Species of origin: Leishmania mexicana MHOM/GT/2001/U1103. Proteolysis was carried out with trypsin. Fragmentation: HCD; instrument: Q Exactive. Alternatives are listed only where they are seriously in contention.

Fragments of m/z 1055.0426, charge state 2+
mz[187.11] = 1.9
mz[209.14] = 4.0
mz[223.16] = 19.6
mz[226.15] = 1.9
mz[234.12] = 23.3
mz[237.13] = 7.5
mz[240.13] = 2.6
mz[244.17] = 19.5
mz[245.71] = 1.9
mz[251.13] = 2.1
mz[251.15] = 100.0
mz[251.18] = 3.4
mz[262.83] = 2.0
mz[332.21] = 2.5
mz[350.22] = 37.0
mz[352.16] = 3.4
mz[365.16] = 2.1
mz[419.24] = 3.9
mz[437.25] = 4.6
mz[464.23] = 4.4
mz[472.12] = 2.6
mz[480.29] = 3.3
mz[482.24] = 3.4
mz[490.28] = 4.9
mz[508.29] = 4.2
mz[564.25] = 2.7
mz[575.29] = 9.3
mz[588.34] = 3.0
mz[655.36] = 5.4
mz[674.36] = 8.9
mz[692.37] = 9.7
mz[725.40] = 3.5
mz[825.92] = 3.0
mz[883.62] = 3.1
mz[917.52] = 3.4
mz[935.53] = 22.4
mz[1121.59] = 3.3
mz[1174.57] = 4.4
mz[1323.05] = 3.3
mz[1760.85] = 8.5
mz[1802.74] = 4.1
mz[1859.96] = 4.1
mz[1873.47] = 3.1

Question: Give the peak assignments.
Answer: [(244.17, "y2"), (588.34, "y6"), (725.40, "y7"), (935.53, "y9"), (1121.59, "y11"), (251.15, "b2"), (350.22, "b3"), (437.25, "b4"), (508.29, "b5"), (655.36, "b6"), (226.15, "y2-H2O"), (917.52, "y9-H2O"), (332.21, "b3-H2O"), (419.24, "b4-H2O"), (490.28, "b5-H2O"), (223.16, "a2"), (480.29, "a5"), (187.11, "internal VS"), (209.14, "internal HV-CO"), (237.13, "internal HV")]

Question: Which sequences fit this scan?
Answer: LHVSAFFADADPLHSGTVPK
P(correct): 99%

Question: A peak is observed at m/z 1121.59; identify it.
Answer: For m/z 1121.59, the assignment is y11: the last 11 residues (ADPLHSGTVPK), charge 1+.

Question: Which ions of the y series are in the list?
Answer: y2, y6, y7, y9 and y11.

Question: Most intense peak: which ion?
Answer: m/z 251.15 is assigned as b2, that is, the first 2 residues (LH), charge 1+.

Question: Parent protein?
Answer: EF-hand domain-containing protein (LMXM_11_0810, E9ANM5), residues 542 to 561.